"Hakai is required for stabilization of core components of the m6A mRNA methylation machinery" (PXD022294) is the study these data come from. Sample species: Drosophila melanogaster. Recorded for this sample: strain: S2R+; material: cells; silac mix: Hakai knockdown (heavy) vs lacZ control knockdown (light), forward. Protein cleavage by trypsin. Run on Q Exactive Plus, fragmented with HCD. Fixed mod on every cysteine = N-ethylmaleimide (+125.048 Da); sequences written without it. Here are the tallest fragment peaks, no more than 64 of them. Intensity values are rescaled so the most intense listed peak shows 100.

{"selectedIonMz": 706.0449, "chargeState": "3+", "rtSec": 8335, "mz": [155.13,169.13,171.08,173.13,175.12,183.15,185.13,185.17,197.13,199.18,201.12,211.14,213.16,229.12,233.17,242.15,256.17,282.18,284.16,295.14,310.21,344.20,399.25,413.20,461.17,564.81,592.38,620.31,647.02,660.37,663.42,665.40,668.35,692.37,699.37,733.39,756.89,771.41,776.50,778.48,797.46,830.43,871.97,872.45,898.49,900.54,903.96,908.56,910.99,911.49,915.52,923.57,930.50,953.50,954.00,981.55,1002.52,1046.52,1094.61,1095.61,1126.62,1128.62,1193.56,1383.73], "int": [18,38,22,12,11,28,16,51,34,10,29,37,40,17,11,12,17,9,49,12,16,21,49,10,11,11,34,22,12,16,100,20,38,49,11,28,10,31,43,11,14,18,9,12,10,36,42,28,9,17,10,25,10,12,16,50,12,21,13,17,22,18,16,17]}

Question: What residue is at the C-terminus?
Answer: Lysine (K)

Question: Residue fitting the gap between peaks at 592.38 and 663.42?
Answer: With a residue mass of 71.04, alanine (A) matches the gap of 71.04.

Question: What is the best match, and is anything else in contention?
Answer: IPVFFEPTDM(ox)FIAGK(+8)PFK(+8) (0.99)

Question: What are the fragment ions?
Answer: y(1) at 155.13; y(3) at 399.25; y(5) at 592.38; y(6) at 663.42; y(7) at 776.50; y(8) at 923.57; y(12) at 1383.73; y(12)^2+ at 692.37; y(13)^2+ at 756.89; y(14)^2+ at 830.43; y(15)^2+ at 903.96; y(16)^2+ at 953.50; y(17)^3+ at 668.35; b(2) at 211.14; b(3) at 310.21; b(6) at 733.39; b(9) at 1046.52; b(10) at 1193.56; y(12)-64^2+ at 660.37; y(15)-64^2+ at 871.97; a(2) at 183.15; int(IAG) at 242.15; int(PVF) at 344.20; int(PTDM(ox)) at 461.17; int(PVFFE) at 620.31; y(16)^2+ isotope at 954.00